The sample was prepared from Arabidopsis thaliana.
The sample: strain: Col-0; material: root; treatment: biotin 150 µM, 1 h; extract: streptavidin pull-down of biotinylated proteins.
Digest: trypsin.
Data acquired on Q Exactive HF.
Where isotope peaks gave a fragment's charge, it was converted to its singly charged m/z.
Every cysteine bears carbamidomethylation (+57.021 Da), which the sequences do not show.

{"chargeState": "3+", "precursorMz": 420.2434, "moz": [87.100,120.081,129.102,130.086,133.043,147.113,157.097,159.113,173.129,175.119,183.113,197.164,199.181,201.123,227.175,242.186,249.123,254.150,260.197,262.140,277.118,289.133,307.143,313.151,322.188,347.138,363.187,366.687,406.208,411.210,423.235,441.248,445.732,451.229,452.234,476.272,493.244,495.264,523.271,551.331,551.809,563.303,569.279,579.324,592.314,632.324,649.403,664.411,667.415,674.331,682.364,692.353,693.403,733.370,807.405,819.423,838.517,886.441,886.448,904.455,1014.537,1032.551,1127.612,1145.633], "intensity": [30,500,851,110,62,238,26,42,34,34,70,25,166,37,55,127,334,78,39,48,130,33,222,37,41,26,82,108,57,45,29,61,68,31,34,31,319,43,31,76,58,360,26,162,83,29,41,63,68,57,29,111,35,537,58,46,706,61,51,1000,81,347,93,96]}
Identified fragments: y9 904.455, y1-H2O 129.102, y10 1032.551, y4 493.244, y1 147.113, y2 307.143, a2 199.181, y1-NH3 130.086, y7-H2O 2+ 366.687, y11 1145.633, y11-H2O 1127.612, y5 592.314, y10-H2O 1014.537, b7 667.415, imm(C(cam)) 133.043, y8 807.405, y3 406.208, b2 227.175, y9-H2O 886.448, b7-H2O 649.403, int. PGGT 313.151, y2-H2O 289.133, int. SVC 347.138
Candidate peptides:
#1 ILKPGGTVSVCK [very strong, 99%]
Modifications: only the fixed ones | Formula: C55H99N15O16S | Explained intensity: 49% | Species: Arabidopsis thaliana | Observed mass: 1257.708 Da | Order not fixed by the main ion series: G5-T7